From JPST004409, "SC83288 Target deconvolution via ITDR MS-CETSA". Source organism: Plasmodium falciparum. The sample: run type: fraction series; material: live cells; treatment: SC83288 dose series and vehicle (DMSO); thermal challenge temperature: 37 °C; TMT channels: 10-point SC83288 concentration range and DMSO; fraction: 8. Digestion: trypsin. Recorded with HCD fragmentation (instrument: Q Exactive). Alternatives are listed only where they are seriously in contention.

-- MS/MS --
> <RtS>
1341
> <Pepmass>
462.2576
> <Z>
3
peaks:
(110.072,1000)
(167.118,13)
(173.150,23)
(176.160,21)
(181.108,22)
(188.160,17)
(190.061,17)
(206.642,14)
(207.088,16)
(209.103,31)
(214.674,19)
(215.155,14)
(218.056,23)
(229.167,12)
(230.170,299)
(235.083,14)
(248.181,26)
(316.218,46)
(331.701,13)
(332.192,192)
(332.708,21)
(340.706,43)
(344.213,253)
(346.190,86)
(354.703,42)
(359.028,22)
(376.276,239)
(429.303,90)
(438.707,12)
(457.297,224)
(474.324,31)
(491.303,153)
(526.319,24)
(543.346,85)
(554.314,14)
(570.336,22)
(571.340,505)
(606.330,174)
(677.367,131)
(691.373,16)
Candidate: [TMT6plex]-NINHADDK[TMT6plex]
Assignment confidence: almost certain
Other candidates: nothing close
Modifications: a TMT 6/10/11-plex tag on the N-terminus and a TMT 6/10/11-plex tag on K8 | Chemical formula: C53[13C]8H99N15[15N]2O19 | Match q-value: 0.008 | Precursor neutral mass: 1383.751 Da
Fragment annotation: 110.072 immonium H | 571.340 b3+ | 230.170 tag ion | 344.213 b1+ | 376.276 y1+ | 457.297 b2+ | 606.330 y3+ | 491.303 y2+ | 677.367 y4+ | 429.303 a2+ | 346.190 b4-NH3++ | 543.346 a3+ | 316.218 a1+ | 354.703 b4++ | 209.103 int(HA) | 181.108 int(HA-CO) | 691.373 b4-NH3+ | 554.314 b3-NH3+